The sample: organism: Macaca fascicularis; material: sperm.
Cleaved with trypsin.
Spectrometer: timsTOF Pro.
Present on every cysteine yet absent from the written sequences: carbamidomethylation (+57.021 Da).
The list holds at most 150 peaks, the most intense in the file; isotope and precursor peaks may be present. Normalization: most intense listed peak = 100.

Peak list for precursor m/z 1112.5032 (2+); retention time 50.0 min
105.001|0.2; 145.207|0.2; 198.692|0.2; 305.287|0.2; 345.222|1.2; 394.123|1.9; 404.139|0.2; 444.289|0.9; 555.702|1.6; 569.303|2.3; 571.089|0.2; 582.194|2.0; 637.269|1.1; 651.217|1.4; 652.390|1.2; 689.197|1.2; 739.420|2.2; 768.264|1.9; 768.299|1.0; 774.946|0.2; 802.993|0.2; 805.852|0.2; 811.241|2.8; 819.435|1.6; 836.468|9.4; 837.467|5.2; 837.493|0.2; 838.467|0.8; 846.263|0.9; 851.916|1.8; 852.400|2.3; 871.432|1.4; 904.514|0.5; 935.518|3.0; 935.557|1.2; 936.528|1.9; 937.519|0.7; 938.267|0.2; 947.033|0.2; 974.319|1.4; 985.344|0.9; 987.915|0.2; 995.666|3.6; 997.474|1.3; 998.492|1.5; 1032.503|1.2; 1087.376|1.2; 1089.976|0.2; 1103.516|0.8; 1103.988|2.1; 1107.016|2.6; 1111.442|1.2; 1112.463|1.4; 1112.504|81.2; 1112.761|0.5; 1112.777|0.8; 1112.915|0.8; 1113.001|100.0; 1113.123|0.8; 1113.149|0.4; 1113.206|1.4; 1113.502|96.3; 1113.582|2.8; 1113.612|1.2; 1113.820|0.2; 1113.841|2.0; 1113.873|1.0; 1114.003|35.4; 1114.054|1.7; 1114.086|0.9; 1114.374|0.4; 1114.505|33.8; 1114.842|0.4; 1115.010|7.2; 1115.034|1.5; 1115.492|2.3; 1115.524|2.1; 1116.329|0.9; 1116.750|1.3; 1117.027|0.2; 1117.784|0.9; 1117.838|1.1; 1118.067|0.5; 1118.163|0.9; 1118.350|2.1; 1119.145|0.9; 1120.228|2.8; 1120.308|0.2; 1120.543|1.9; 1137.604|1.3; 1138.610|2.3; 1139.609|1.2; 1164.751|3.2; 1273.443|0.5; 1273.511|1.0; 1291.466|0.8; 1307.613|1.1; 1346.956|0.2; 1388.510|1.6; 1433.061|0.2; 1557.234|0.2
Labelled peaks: 1112.504 -> parent 2+, 836.468 -> y_8, 837.467 -> y_8 iso1, 811.241 -> b_6, 569.303 -> y_11 2+, 739.420 -> y_7, 1103.988 -> parent-NH3 2+, 394.123 -> b_3, 851.916 -> y_15 2+, 819.435 -> y_8-NH3, 651.217 -> b_5, 974.319 -> b_7, 997.474 -> y_17 2+, 1137.604 -> y_11, 652.390 -> y_6, 935.557 -> y_9, 345.222 -> y_3, 1087.376 -> b_8, 444.289 -> y_4, 1103.516 -> parent-H2O 2+, 838.467 -> y_8 iso2
First choice: DDYQECYLAMVPSHAVVAR (prob. 99%)
Mods: only the fixed ones; Calculated mass: 2223.0089 Da; Precursor mass error: -7.7 ppm; Share of listed intensity explained: 26%; Bonds covered: 13 of 18; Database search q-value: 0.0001; Specificity: one end was not made by the enzyme; Residues the ladder does not order: A9-M10, H14-A15, V17-R19